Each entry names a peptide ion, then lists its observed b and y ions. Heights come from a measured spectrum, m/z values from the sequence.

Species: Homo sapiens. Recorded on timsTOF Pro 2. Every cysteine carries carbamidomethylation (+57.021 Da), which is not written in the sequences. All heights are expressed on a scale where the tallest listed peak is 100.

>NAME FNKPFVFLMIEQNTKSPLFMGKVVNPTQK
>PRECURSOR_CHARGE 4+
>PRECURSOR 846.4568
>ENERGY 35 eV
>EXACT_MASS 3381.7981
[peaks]
1325.708 100% <y23(2+)>
887.998 94% <y16(2+)>
837.474 91% <y15(2+)>
262.119 87% <b2>
683.865 86% <b11(2+)>
1207.126 86% <b20(2+)>
773.427 80% <y14(2+)>
1068.072 77% <b18(2+)>
634.335 76% <b5>
785.452 75% <y7>
993.556 73% <b8>
1235.637 71% <b21(2+)>
913.547 64% <y8>
1237.680 61% <b10>
686.383 53% <y6>
880.472 50% <b7>
970.568 47% <y9>
1073.570 47% <y19(2+)>
1248.677 43% <y11>
1130.112 39% <y20(2+)>
747.894 32% <b12(2+)>
619.344 23% <b10(2+)>

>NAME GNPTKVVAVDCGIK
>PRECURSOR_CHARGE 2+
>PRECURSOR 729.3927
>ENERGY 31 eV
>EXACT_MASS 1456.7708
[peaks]
477.249 100% <y4>
498.267 77% <b5>
1088.613 75% <y10>
597.336 73% <b6>
691.344 73% <y6>
1198.589 69% <b12>
861.450 67% <y8>
696.404 63% <b7>
762.381 58% <y7>
960.518 39% <y9>
1311.673 22% <b13>

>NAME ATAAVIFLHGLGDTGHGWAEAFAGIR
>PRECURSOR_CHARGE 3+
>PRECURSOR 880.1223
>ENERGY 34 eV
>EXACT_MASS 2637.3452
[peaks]
772.866 100% <y15(2+)>
781.410 76% <b16(2+)>
315.166 74% <b4>
1151.657 74% <b12>
1113.066 62% <y21(2+)>
763.410 59% <y7>
834.447 58% <y8>
857.918 57% <y17(2+)>
1162.600 56% <y22(2+)>
634.367 55% <y6>
1056.524 48% <y20(2+)>
1020.526 45% <y9>
1266.684 31% <b13>
924.530 30% <b9>

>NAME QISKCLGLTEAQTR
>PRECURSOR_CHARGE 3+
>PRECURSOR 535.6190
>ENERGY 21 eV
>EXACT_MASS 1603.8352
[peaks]
705.353 100% <y6>
601.316 91% <b11(2+)>
574.790 88% <y10(2+)>
617.308 81% <b5>
353.180 74% <y6(2+)>
604.305 60% <y5>
682.354 56% <y12(2+)>
475.262 50% <y4>
738.896 42% <y13(2+)>
875.458 39% <y8>
404.225 12% <y3>

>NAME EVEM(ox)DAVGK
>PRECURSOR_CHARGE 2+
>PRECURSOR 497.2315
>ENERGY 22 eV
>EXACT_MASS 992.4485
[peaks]
765.345 100% <y7>
204.134 96% <y2>
636.302 81% <y6>
374.240 74% <y4>
489.267 64% <y5>
691.260 56% <b6>
790.329 56% <b7>
303.203 15% <y3>

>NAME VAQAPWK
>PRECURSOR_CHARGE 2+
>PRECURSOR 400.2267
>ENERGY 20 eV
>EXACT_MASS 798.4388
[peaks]
700.378 100% <y6>
629.341 97% <y5>
501.282 57% <y4>
370.208 52% <b4>
430.245 46% <y3>
299.171 41% <b3>
333.192 36% <y2>

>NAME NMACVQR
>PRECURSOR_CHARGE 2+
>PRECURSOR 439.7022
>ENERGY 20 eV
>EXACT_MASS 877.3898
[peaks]
633.314 100% <y5>
303.178 44% <y2>
562.277 40% <y4>
402.246 38% <y3>
246.091 37% <b2>
317.128 32% <b3>
764.354 24% <y6>

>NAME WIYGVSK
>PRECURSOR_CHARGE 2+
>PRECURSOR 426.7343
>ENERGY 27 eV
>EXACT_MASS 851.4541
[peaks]
553.298 100% <y5>
666.382 92% <y6>
234.145 91% <y2>
333.213 76% <y3>
390.235 48% <y4>
706.356 26% <b6>

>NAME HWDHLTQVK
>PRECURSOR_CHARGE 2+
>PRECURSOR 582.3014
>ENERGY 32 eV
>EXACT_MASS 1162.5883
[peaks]
374.240 100% <y3>
689.315 99% <b5>
790.363 99% <b6>
439.172 82% <b3>
324.146 71% <b2>
1026.537 70% <y8>
576.231 69% <b4>
918.422 57% <b7>
840.457 55% <y7>
588.372 53% <y5>
1017.490 53% <b8>
725.430 9% <y6>